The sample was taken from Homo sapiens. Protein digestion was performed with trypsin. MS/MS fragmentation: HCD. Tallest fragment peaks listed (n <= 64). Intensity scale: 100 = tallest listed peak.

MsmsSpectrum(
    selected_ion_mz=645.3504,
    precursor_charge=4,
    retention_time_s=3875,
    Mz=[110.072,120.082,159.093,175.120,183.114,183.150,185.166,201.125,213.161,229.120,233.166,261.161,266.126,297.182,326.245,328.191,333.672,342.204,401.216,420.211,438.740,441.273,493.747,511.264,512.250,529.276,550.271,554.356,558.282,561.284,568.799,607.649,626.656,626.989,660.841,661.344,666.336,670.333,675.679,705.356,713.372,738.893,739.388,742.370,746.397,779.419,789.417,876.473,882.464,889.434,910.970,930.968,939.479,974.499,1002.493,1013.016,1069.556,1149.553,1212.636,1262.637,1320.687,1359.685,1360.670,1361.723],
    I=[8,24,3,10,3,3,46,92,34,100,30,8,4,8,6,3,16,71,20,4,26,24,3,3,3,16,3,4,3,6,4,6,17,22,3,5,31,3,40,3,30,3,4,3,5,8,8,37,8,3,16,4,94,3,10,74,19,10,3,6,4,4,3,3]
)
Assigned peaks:
175.120 y1
401.216 y3
529.276 y4
666.336 y5
333.672 y5²⁺
779.419 y6
876.473 y7
438.740 y7²⁺
568.799 y9²⁺
1320.687 y11
660.841 y11²⁺
738.893 y12²⁺
789.417 y13²⁺
882.464 y14²⁺
910.970 y15²⁺
607.649 y15³⁺
939.479 y16²⁺
626.656 y16³⁺
1013.016 y17²⁺
675.679 y17³⁺
1069.556 y18²⁺
713.372 y18³⁺
746.397 y19³⁺
229.120 b2
342.204 b3
441.273 b4
554.356 b5
511.264 y4-H2O
512.250 y4-NH3
930.968 y16-NH3²⁺
201.125 a2
185.166 int(LV-CO)
213.161 int(LV)
233.166 int(LF-CO)
261.161 int(LF)
266.126 int(HQ)
326.245 int(LLV)
110.072 Imm-H
120.082 Imm-F
159.093 Imm-W
626.989 y16³⁺ iso1
739.388 y12²⁺ iso1
Top candidate: DLLVLFGGWTRPSPYPLHQPER
Match confidence: 99%
Not ruled out: none close
Monoisotopic mass: 2577.3492 Da | Mass error: +9.0 ppm | Matched intensity: 91% | Bonds covered: 17 of 21